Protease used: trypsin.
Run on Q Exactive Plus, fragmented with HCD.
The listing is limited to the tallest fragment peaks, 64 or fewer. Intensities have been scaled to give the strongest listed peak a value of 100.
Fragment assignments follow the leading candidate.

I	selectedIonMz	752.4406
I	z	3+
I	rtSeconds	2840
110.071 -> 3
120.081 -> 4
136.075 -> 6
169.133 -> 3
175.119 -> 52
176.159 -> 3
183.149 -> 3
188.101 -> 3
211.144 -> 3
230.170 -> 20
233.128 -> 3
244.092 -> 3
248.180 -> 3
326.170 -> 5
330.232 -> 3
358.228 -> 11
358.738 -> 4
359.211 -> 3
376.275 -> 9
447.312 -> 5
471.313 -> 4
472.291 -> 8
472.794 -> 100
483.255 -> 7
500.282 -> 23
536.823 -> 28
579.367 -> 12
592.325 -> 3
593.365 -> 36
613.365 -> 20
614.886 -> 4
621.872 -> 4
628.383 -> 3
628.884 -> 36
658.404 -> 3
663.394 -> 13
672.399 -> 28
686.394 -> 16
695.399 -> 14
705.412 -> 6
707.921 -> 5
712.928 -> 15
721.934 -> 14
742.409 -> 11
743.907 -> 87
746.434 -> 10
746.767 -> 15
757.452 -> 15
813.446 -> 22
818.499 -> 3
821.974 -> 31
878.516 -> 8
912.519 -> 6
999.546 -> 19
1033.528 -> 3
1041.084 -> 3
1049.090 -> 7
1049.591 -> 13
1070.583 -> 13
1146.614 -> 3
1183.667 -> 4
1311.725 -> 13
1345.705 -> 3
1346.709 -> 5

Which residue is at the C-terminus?
Arginine, symbol R.

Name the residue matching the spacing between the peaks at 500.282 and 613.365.
The gap comes to 113.083. The residue that fits is leucine or isoleucine (L/I), residue mass 113.084.

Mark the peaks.
| m/z | ion |
|---|---|
| 175.119 | y1 |
| 183.149 | internal IP-CO |
| 211.144 | internal IP |
| 230.170 | cleaved tag |
| 244.092 | internal DQ |
| 326.170 | internal PID |
| 358.738 | b2++ |
| 359.211 | b1 |
| 472.794 | b4++ |
| 483.255 | y4-NH3 |
| 500.282 | y4 |
| 536.823 | b5++ |
| 593.365 | b6++ |
| 613.365 | y5 |
| 628.884 | b7++ |
| 663.394 | b8-H2O++ |
| 672.399 | b8++ |
| 712.928 | b9-H2O++ |
| 721.934 | b9++ |
| 742.409 | y6 |
| 746.434 | precursor-H2O+++ |
| 746.767 | precursor-NH3+++ |
| 757.452 | b10++ |
| 813.446 | y7 |
| 821.974 | b11++ |
| 878.516 | b12++ |
| 912.519 | y8 |
| 999.546 | y9 |
| 1070.583 | y10 |
| 1183.667 | y11 |
| 1311.725 | y12 |

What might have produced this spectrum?
[TMT6plex]-EK[TMT6plex]LDQLASVAEIPIDR
How sure: confident, 99%

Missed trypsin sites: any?
1, on the C-terminal side of K2.

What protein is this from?
Transcription termination/antitermination protein NusA (nusA, A0A6P1ZGN3), residues 351 to 366.